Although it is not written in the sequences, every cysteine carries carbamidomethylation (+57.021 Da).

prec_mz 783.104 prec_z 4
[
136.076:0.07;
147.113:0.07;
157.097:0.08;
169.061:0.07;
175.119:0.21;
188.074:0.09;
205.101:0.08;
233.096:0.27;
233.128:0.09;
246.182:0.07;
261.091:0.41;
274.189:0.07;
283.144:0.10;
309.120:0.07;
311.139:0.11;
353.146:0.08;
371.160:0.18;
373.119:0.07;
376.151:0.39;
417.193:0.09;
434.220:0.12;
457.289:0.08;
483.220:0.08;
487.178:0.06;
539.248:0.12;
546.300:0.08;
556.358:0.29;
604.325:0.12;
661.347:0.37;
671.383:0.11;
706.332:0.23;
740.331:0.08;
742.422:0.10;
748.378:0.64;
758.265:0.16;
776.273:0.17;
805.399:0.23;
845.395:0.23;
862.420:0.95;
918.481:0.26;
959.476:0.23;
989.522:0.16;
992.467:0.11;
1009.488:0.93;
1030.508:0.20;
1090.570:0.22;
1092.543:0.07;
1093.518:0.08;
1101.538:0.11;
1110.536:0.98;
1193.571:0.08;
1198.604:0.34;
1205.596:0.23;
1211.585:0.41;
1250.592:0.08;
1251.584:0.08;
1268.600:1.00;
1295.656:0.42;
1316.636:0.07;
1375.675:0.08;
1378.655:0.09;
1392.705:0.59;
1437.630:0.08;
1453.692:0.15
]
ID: MEVNPYDLPCDCKDPPPAAGCADVGRPK
P(correct): 0.90
Calculated monoisotopic mass: 3128.3824 Da
Share of listed intensity explained: 28%
Bonds covered: 11 of 27
From protein: Uncharacterized protein (g.8923, A0A1B6GQ14)
Protein positions: 32-59
Measured neutral mass: 3128.387 Da
Order taken from the database: M1-E2, V3-D14, P17-A18, G20-C21, G25-P27
Identified fragments: 136.076: imm(Y); 147.113: y1; 233.096: a2; 261.091: b2; 373.119: internal PCD; 376.151: internal PYD; 457.289: y4; 556.358: y5; 671.383: y6; 742.422: y7; 776.273: internal PCDCKD; 959.476: y9; 1030.508: y10; 1198.604: y12; 1295.656: y13; 1375.675: y14-NH3; 1392.705: y14

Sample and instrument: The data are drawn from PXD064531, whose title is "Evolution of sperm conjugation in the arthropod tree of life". Spermatostyles microdissected from seminal vesicles, sperm removed, solubilised in Laemmli buffer, separated by SDS-PAGE into 4 slices, in-gel trypsin digestion; nanoLC C18 90 min gradient on Orbitrap Fusion Lumos, data-dependent top-20 CID MS/MS. Recorded for this sample: organism: Cuerna striata; material: spermatostyles (pooled from several males); extract: SDS-PAGE gel slice, in-gel tryptic digest; fraction: gel slice 3. Protease for the digest: trypsin. What were the spectra measured on? Orbitrap Fusion Lumos.